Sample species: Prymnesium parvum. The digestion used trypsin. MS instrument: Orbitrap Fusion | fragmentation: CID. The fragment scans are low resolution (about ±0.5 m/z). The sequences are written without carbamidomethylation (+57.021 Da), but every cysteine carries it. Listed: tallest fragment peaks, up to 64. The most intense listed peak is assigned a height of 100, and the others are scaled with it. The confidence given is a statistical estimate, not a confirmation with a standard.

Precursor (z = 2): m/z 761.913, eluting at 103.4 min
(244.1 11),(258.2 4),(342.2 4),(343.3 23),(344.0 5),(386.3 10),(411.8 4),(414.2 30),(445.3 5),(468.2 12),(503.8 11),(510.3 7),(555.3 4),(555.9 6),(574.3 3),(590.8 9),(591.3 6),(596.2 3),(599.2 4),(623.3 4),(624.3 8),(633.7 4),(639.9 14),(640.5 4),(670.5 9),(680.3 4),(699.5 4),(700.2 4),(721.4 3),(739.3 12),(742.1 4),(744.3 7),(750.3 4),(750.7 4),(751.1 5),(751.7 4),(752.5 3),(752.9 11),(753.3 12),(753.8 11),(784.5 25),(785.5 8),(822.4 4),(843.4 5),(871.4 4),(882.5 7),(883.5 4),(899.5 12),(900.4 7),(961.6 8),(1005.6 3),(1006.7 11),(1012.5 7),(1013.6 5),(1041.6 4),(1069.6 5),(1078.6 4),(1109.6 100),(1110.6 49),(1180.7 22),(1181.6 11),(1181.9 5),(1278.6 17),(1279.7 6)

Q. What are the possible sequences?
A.
* WGVAPIDPLEAVQK, probability 0.99

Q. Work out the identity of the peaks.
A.
b2 244.1
y2-NH3 258.2
b3 343.3
a4 386.3
b4 414.2
y4 445.3
y10(2+) 555.3
y5 574.3
y11(2+) 590.8
b6 624.3
y12(2+) 640.5
y6-NH3 670.5
b7-H2O 721.4
b7 739.3
precursor-H2O(2+) 752.9
y7 784.5
y7 isotope 785.5
y8-NH3 882.5
y8-NH3 isotope 883.5
y8 899.5
y8 isotope 900.4
y9 1012.5
y9 isotope 1013.6
b10 1078.6
y10 1109.6
y10 isotope 1110.6
y11 1180.7
y11 isotope 1181.6

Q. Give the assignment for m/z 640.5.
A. It is y12(2+) at m/z 640.5: the last 12 residues (VAPIDPLEAVQK), charge 2+.

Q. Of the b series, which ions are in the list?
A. b2, b3, b4, b6, b7 and b10.